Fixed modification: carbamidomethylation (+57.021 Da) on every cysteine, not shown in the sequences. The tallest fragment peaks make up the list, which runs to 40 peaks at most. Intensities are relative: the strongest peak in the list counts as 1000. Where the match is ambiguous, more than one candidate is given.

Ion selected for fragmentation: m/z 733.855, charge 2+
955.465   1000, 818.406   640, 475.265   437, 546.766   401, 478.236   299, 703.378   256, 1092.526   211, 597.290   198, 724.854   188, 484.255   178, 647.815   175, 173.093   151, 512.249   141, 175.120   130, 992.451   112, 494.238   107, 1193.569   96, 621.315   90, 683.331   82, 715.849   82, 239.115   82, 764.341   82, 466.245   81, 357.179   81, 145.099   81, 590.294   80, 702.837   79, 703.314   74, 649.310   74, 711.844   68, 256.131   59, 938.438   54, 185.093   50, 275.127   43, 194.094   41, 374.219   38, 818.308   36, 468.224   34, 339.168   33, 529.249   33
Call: TATTHHDLDTQAR, 0.99
Mods: none | Formula: C59H95N21O23 | Share of listed intensity explained: 90% | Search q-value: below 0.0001 | Source protein: Protein 4.1 homolog isoform X1 (LOC113494423, A0A7E5VJS5) | Position in protein: 2802-2814 | Precursor neutral mass: 1465.695 Da | Stretches of unproven order: Q11-A12
Interpreted peaks:
a2 145.099
b2 173.093
y1 175.120
internal TH 239.115
b3-H2O 256.131
internal HH 275.127
b4-H2O 357.179
y3 374.219
y4 475.265
y8++ 478.236
a5 484.255
b5-H2O 494.238
b5 512.249
y9++ 546.766
y5 590.294
y10++ 597.290
a6 621.315
y11++ 647.815
b6 649.310
y12++ 683.331
y6 703.378
parent-H2O++ 724.854
b7 764.341
y7 818.406
y8-NH3 938.438
y8 955.465
b9 992.451
y9 1092.526
y10 1193.569

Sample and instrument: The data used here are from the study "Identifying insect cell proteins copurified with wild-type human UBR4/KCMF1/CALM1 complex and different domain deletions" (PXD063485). Organism: Trichoplusia ni. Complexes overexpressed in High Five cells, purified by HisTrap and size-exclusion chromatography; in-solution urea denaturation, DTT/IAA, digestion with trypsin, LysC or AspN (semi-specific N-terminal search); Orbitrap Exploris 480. Conditions of this sample: strain: High Five cells; material: purified recombinant human UBR4/KCMF1/CALM1 complex with copurified insect proteins; extract: HisTrap affinity and size-exclusion purification. Digestion protease: trypsin. These are HCD spectra acquired on Orbitrap Exploris 480.